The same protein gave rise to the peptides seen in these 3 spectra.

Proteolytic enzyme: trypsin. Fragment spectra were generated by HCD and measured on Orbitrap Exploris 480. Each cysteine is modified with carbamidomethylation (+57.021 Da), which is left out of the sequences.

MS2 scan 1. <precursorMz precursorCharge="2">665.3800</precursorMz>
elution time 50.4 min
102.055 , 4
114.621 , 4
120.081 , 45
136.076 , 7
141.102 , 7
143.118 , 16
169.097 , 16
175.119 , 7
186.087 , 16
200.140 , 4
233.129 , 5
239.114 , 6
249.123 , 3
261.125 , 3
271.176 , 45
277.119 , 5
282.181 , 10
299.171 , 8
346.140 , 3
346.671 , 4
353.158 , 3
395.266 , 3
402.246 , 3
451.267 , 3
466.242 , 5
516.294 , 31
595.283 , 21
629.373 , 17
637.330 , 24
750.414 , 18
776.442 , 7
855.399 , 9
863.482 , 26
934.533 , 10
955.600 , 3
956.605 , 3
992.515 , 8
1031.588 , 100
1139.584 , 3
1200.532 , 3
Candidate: AGGIPALLGELYR
Match probability: 99%
Other contenders: -
Interpreted peaks: y1+ +R 175.119, y3+ +LY 451.267, y5+ +GE 637.330, y6+ +L 750.414, y8+ +AL 934.533, y9+ +P 1031.588, y9++ 516.294, b3+ +AGG 186.087, b4+ +I 299.171, a4+ 271.176, internal-PA-CO 141.102, internal-PA 169.097, internal-IPA 282.181, internal-IPAL 395.266, immonium E 102.055, immonium Y 136.076
Probable co-eluting peptide: THNLEPYFESFINNLR (3+), giving b2+ 239.114, b3+ 353.158, y3+ 402.246, b4+ 466.242, b5+ 595.283, y5+ 629.373, y6+ 776.442, b7+ 855.399, y8+ 992.515, y9+ 1139.584

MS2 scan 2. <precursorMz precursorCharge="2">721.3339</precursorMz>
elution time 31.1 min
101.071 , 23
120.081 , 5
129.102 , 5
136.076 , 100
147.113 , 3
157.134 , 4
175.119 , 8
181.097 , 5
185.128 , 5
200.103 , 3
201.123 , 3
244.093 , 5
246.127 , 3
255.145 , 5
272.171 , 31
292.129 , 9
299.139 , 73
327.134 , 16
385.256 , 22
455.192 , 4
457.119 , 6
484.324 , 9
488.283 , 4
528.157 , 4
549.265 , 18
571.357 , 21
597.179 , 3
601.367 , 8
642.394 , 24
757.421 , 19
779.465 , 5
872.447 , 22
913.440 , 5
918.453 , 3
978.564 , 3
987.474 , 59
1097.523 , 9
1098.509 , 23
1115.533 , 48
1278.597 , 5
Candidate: YYQDDDASVLPR
Match probability: 99%
Other contenders: -
Interpreted peaks: y1+ +R 175.119, y2+ +P 272.171, y3+ +L 385.256, y4+ +V 484.324, y5+ +S 571.357, y6+ +A 642.394, y7+ +D 757.421, y8+ +D 872.447, y9+ +D 987.474, y10+ +Q 1115.533, y11+ +Y 1278.597, b2+ +YY 327.134, b3+ +Q 455.192, y2-NH3+ 255.145, y10-H2O+ 1097.523, y10-NH3+ 1098.509, y10-H2O++ 549.265, a2+ 299.139, internal-QD 244.093, internal-YQ 292.129, immonium Q 101.071, immonium Y 136.076

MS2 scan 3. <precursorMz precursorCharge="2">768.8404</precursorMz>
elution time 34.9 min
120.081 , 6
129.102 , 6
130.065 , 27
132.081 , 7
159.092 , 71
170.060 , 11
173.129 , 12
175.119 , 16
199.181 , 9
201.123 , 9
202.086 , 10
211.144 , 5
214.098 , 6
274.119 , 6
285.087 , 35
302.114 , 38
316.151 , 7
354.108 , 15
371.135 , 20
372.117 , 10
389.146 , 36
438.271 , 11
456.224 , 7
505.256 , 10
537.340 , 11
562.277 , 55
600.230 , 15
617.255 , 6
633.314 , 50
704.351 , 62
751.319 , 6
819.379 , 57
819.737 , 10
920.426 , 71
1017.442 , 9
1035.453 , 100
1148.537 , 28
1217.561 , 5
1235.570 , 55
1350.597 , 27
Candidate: WDSLDTDAAGGCIR
Match probability: 99%
Other contenders: -
Interpreted peaks: y1+ +R 175.119, y4+ +GCI 505.256, y5+ +G 562.277, y6+ +A 633.314, y7+ +A 704.351, y8+ +D 819.379, y9+ +T 920.426, y10+ +D 1035.453, y11+ +L 1148.537, y12+ +S 1235.570, y13+ +D 1350.597, b2+ +WD 302.114, b3+ +S 389.146, b5+ +LD 617.255, y10-H2O+ 1017.442, y12-H2O+ 1217.561, b3-H2O+ 371.135, a2+ 274.119, internal-SL-CO 173.129, internal-SL 201.123, internal-DSL 316.151, immonium W 159.092

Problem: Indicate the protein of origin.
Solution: Dihydroxy-acid dehydratase (ilvD, D6B7D4, Streptomyces albidoflavus).

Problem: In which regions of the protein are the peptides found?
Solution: YYQDDDASVLPR (247-258), AGGIPALLGELYR (333-345), WDSLDTDAAGGCIR (402-415).

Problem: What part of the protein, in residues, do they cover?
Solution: Together they cover 39 out of 616 residues (6%).